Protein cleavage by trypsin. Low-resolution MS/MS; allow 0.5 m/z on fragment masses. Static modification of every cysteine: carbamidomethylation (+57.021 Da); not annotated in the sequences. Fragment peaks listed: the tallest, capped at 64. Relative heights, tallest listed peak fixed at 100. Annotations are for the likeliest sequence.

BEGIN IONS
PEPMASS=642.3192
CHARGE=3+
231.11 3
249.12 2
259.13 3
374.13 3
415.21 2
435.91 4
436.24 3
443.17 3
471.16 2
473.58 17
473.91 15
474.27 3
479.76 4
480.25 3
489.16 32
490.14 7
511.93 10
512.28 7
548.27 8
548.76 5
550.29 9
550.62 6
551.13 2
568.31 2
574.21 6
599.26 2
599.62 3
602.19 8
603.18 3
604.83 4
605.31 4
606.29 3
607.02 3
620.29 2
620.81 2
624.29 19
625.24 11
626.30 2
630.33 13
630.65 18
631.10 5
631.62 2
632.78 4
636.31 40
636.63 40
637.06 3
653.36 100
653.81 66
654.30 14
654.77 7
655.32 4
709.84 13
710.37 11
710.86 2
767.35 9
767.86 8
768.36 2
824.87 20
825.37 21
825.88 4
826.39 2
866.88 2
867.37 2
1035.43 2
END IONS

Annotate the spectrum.
a2 (249.12), b2-18 (259.13), b3-18 (374.13), y12^3 (473.58), y8^2 (479.76), b4-18 (489.16), b4-18+i (490.14), y13^3 (511.93), y9^2 (548.27), y14^3 (550.29), y10^2 (604.83), b5 (620.29), y5 (630.65), precursor-18^3 (636.63), y11^2 (653.36), y12^2 (709.84), y13^2 (767.35), y14^2 (825.37)

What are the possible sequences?
EFDDLPLHEQAEAVRR
ID confidence: firm

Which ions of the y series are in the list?
y5, y8, y9, y10, y11, y12, y13 and y14.